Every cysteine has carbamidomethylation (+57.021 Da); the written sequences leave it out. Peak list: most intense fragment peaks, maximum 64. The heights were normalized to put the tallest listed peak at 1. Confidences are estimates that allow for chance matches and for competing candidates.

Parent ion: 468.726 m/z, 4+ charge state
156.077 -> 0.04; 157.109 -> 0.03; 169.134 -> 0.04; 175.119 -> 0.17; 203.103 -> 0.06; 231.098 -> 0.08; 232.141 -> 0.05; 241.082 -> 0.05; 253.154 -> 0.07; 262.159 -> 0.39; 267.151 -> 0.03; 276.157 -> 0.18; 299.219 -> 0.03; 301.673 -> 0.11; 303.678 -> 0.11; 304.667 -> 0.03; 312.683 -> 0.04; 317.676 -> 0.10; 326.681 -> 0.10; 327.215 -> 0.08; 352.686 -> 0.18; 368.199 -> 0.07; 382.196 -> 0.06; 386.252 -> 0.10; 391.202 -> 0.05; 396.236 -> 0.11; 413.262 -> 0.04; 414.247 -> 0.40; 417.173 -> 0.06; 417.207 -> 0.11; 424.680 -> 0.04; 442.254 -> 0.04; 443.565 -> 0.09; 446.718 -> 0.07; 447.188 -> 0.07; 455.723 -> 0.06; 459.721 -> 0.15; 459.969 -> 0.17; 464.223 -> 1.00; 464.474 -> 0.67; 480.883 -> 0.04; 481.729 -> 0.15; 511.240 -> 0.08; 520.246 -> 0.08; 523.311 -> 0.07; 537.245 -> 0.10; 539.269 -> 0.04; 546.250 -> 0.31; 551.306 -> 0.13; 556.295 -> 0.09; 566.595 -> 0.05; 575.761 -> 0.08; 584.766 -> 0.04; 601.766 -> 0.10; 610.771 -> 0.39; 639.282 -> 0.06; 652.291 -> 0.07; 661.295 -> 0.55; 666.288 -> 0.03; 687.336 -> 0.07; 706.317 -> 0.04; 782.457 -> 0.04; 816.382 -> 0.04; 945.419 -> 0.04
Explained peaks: y1 +R = 175.119, y5++ = 352.686, y6++ +E = 417.207, y7++ +E = 481.729, y8++ +E = 546.250, y9++ +E = 610.771, y10++ +T = 661.295, b3 +RVA = 327.215, b4 +S = 414.247, b5 +H = 551.306, b5++ = 276.157, b6++ +T = 326.681, b7++ +E = 391.202, b8++ +E = 455.723, b9++ +E = 520.246, b10++ +E = 584.766, b14+++ = 566.595, y1-H2O = 157.109, y3-NH3 = 442.254, y4-NH3 = 556.295, y5-NH3 = 687.336, y6-NH3 = 816.382, y7-NH3 = 945.419, y8-H2O++ = 537.245, y9-H2O++ = 601.766, y10-H2O++ = 652.291, b4-H2O = 396.236, b5-H2O++ = 267.151, b6-H2O++ = 317.676, b7-H2O++ = 382.196, b8-H2O++ = 446.718, b9-H2O++ = 511.240, b10-H2O++ = 575.761, a3 = 299.219, a4 = 386.252, a5 = 523.311, prec-H2O++++ = 464.223, prec-NH3++++ = 464.474, int(TE-CO) = 203.103, int(TE) = 231.098
Peptide matches:
- RVASHTEEEEMNQRR 0.99
Elemental formula: C73H122N28O28S | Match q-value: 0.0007 | Protein: Uncharacterized protein (NITINOP_3025, A0A0S4KXE3) | Protein positions: 4-18 | Observed mass: 1870.875 Da | Stretches of unproven order: R1-A3, M11-R14

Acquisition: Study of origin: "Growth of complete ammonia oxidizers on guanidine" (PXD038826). Species sampled: Candidatus Nitrospira inopinata. The protein sample was treated with trypsin for digestion. Instrument and fragmentation method: Q Exactive HF, HCD.